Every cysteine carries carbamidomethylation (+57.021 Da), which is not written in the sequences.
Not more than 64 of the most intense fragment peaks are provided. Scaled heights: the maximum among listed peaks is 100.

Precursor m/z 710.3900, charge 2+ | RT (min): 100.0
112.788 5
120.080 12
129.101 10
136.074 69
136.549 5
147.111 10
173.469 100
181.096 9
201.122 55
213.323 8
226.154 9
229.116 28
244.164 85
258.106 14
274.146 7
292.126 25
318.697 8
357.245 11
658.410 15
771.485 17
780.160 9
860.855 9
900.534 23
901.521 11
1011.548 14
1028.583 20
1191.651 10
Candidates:
1. DLYQELSTLIPK - 99%
Modified residues: none
Calculated mass: 1418.7657 Da
Error: -0.2 ppm
Matched intensity: 69%
Bond coverage: 8 of 11
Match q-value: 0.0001
Protein: Integrin beta (ROHU_001999, A0A498P003)
Neutral mass: 1418.765 Da
Interpreted peaks: 129.101 -> y1-H2O, 136.074 -> Y immonium, 147.111 -> y1, 201.122 -> a2, 226.154 -> y2-H2O, 229.116 -> b2, 244.164 -> y2, 258.106 -> internal QE, 292.126 -> internal YQ, 357.245 -> y3, 658.410 -> y6, 771.485 -> y7, 900.534 -> y8, 1011.548 -> y9-NH3, 1028.583 -> y9, 1191.651 -> y10

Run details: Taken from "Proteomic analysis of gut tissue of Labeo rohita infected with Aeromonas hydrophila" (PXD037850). The specimen is from Labeo rohita. Protease for the digest: trypsin. MS instrument: Orbitrap Fusion | fragmentation: HCD.